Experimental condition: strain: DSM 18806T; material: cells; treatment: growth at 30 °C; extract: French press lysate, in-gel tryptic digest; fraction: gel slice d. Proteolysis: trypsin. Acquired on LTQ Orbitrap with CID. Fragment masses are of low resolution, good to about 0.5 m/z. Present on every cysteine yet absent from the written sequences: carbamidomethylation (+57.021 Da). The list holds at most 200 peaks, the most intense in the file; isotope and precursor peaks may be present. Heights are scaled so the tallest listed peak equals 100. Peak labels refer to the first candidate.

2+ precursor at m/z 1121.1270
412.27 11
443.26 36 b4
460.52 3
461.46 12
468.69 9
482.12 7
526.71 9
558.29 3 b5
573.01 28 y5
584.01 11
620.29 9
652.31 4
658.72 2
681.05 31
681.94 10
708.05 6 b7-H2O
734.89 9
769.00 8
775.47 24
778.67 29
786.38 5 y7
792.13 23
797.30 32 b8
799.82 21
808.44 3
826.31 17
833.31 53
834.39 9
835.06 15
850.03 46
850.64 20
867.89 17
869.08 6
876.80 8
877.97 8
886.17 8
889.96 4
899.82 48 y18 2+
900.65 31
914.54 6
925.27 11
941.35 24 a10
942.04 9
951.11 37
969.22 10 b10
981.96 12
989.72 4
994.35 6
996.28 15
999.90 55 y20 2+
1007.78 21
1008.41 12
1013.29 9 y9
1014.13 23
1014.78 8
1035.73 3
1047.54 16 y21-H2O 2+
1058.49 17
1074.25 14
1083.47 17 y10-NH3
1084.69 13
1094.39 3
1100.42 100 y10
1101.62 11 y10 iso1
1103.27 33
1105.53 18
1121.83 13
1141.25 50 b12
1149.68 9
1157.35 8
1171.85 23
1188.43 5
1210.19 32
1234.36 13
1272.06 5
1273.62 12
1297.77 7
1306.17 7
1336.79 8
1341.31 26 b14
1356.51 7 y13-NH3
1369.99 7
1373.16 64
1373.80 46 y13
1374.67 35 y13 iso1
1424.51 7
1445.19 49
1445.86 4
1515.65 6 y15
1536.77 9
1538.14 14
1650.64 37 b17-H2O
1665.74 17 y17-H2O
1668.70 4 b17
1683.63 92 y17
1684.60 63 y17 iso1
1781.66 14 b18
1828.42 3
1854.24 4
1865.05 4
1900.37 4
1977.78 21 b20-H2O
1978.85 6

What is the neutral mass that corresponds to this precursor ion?
Using (m/z − 1.00728) × 2, the mass is 2240.239 Da.

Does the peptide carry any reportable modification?
No, none to report.

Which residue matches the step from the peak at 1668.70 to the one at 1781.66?
The match is leucine or isoleucine (L/I): gap 112.96, residue mass 113.08.

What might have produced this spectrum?
ELVTDPAAATTASLNNVLTIVK (confidence 0.99)

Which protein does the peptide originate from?
2-iminobutanoate/2-iminopropanoate deaminase (C8U37_10514, A0A2T5IMY2), residues 41 to 62.

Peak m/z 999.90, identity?
The annotation at m/z 999.90 is y20 2+, which stands for the last 20 residues (VTDPAAATTASLNNVLTIVK), charge 2+.

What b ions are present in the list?
b4, b5, b8, b10, b12, b14, b17 and b18.

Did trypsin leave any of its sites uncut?
No.